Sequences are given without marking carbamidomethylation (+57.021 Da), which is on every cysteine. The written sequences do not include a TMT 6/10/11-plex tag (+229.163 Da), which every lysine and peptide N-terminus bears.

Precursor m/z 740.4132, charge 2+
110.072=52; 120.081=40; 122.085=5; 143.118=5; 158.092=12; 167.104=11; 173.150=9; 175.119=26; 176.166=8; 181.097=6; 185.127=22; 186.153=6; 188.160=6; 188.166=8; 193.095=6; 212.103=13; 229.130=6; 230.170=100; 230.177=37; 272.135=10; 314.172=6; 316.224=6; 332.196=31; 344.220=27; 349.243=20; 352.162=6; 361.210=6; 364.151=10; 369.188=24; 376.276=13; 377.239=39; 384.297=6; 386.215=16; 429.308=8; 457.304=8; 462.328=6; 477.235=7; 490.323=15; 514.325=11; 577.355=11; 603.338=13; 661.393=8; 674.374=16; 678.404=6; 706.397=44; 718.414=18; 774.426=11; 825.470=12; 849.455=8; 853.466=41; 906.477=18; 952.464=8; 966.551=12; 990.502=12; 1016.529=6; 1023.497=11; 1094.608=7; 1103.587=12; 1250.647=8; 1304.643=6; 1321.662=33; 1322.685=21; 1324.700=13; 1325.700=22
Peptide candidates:
1. FISEFLQPNR: 0.99
Formula: C66[13C]4H107N16[15N]O18
Calculated mass: 1478.8085 Da
Error: +2.3 ppm
Explained intensity: 48%
Neutral mass: 1478.812 Da
Order not fixed by the main ion series: P8-N9
Annotated peaks: 230.170 is cleaved tag, 706.397 is b4, 853.466 is b5, 120.081 is immonium F, 377.239 is b1, 175.119 is y1, 369.188 is y3-NH3, 349.243 is a1, 386.215 is y3, 490.323 is b2, 1103.587 is y9, 825.470 is a5, 990.502 is y8, 966.551 is b6, 158.092 is y1-NH3, 774.426 is y6, 577.355 is b3, 272.135 is y2-NH3, 364.151 is internal SEF, 477.235 is internal ISEF, 1094.608 is b7, 678.404 is a4, 462.328 is a2

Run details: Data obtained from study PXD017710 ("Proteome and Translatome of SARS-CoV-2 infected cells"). Sample organism: Homo sapiens. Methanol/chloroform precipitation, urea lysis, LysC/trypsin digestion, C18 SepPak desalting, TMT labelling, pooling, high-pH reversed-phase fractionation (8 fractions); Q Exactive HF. Sample details: run type: fraction series; material: cells; fraction: 7. For digestion, trypsin was used. Spectra were acquired by HCD fragmentation; the instrument was Q Exactive HF.